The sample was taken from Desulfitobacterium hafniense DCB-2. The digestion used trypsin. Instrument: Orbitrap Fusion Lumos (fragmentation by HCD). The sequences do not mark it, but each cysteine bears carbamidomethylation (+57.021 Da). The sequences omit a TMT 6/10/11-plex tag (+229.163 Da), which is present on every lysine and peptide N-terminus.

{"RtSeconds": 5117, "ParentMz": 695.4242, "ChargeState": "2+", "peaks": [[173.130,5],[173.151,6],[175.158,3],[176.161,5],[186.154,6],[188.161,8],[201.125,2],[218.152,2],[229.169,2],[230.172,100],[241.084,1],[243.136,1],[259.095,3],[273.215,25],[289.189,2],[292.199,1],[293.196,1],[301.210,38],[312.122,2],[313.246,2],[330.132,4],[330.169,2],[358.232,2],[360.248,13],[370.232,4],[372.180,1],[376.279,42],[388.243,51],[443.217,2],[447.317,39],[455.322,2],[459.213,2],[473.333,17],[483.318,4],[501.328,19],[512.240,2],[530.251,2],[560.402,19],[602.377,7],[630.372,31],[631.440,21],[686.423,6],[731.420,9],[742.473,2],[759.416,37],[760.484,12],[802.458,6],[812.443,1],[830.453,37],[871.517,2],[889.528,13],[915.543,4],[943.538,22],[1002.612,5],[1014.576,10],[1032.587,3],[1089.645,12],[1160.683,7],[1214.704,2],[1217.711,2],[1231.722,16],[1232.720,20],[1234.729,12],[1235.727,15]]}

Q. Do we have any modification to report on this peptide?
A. None.

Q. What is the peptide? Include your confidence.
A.
1. ASIEEALAK 99%

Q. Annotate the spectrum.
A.
* 173.130 = int SI-28
* 201.125 = int SI
* 230.172 = tag ion
* 241.084 = int EE-18
* 243.136 = int IE
* 259.095 = int EE
* 273.215 = a1
* 301.210 = b1
* 312.122 = int EEA-18
* 330.132 = int EEA
* 330.169 = int SIE
* 360.248 = a2
* 370.232 = b2-18
* 372.180 = int IEE
* 376.279 = y1
* 388.243 = b2
* 443.217 = int IEEA
* 447.317 = y2
* 459.213 = int SIEE
* 473.333 = a3
* 483.318 = b3-18
* 501.328 = b3
* 560.402 = y3
* 602.377 = a4
* 630.372 = b4
* 631.440 = y4
* 686.423 = p-18^2
* 731.420 = a5
* 742.473 = y5-18
* 759.416 = b5
* 760.484 = y5
* 802.458 = a6
* 812.443 = b6-18
* 830.453 = b6
* 871.517 = y6-18
* 889.528 = y6
* 915.543 = a7
* 943.538 = b7
* 1002.612 = y7
* 1014.576 = b8
* 1089.645 = y8

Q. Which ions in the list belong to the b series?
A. b1, b2, b3, b4, b5, b6, b7 and b8.

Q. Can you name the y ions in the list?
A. y1, y2, y3, y4, y5, y6, y7 and y8.

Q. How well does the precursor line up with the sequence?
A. With a calculated m/z of 695.4213, the error comes to +4.1 ppm.

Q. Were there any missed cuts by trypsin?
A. No, none.